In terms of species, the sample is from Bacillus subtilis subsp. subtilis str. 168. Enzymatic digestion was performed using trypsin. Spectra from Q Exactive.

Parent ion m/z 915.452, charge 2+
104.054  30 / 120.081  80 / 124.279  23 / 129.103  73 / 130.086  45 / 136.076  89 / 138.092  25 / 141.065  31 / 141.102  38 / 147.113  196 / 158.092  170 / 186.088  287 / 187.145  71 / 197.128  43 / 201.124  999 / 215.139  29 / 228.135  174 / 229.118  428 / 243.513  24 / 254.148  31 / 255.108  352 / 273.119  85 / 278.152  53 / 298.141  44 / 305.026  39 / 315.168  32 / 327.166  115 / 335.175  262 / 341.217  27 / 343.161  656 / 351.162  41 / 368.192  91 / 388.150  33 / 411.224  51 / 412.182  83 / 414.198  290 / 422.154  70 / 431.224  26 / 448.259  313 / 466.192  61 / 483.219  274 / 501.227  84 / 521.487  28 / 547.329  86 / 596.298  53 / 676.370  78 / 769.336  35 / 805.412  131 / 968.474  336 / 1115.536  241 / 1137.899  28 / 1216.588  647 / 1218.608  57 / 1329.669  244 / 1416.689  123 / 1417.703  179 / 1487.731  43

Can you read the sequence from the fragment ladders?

From precursor m/z 915.452 and charge 2+, the neutral mass comes to 1828.889 Da.

The y series goes from the C-terminus, and its starting value is water plus a proton (19.018):
y1 147.113: +128.095 = K
y2 278.152: +131.039 = M
y3 335.175: +57.023 = G
y4 448.259: +113.084 = L/I
y5 547.329: +99.070 = V
y6 676.370: +129.041 = E
y7 805.412: +129.042 = E
y8 968.474: +163.062 = Y
y9 1115.536: +147.062 = F
y10 1216.588: +101.052 = T
y11 1329.669: +113.081 = L/I
y13 1487.731: +158.062 = a mass that would fit A + S, or G + T
From the final y ion to the whole peptide (MH+): 342.17 = a mass that would fit R + W

The b ladder begins at 1.007 (a proton) and is read from the N-terminus:
b2 229.118: +228.111 = a mass that would fit D + L/I, or E + V, or M + P
b3 343.161: +114.043 = N
b4 414.198: +71.037 = A
b5 501.227: +87.029 = S

Putting the steps together: [gap 228.111]NASLTFYEEVLGMK. This is not a full sequence. Read L as L or I.

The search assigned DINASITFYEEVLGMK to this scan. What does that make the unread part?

228.111 = DI (calculated 228.111)
Whole peptide: calculated 1828.892 Da, measured 1828.889.

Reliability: secure
Peak identities:
m/z 104.054: imm. M
m/z 120.081: imm. F
m/z 129.103: y(1)-H2O
m/z 130.086: y(1)-NH3
m/z 136.076: imm. Y
m/z 147.113: y(1)
m/z 158.092: internal NA-CO
m/z 186.088: internal NA
m/z 187.145: internal IT-CO
m/z 197.128: internal IT-H2O
m/z 201.124: a(2)
m/z 215.139: internal IT
m/z 228.135: internal IN
m/z 229.118: b(2)
m/z 255.108: internal NAS-H2O
m/z 273.119: internal NAS
m/z 278.152: y(2)
m/z 315.168: a(3)
m/z 335.175: y(3)
m/z 343.161: b(3)
m/z 414.198: b(4)
m/z 422.154: internal YEE
m/z 448.259: y(4)
m/z 483.219: b(5)-H2O
m/z 501.227: b(5)
m/z 547.329: y(5)
m/z 596.298: b(6)-H2O
m/z 676.370: y(6)
m/z 805.412: y(7)
m/z 968.474: y(8)
m/z 1115.536: y(9)
m/z 1216.588: y(10)
m/z 1329.669: y(11)
m/z 1487.731: y(13)